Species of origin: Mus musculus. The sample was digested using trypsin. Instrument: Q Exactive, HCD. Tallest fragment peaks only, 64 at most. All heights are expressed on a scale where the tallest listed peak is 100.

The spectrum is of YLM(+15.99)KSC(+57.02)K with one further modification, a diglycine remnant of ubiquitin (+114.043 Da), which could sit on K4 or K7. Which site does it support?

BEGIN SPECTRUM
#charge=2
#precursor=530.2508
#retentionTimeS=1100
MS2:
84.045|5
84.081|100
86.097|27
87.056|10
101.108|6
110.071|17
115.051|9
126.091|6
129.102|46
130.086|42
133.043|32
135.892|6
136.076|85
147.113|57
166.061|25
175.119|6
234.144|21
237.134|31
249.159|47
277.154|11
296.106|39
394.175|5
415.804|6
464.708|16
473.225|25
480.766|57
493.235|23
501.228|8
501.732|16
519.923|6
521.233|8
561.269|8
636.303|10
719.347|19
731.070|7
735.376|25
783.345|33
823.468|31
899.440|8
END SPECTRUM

Putting the modification on K4 matches y1 at 147.113 and y3 at 394.175; putting it on K7 does not. Position of the modification: K4. Written out: YLM(+15.99)K(+114.04)SC(+57.02)K.

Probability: 95%
Peak identities: y1 147.113, y3 394.175, y5 783.345, b2 277.154, y1-H2O 129.102, y1-NH3 130.086, y5-CH4SO 719.347, a2 249.159, Imm-K-NH3 84.081, Imm-L/I 86.097, Imm-K 101.108, Imm-C(cam) 133.043, Imm-Y 136.076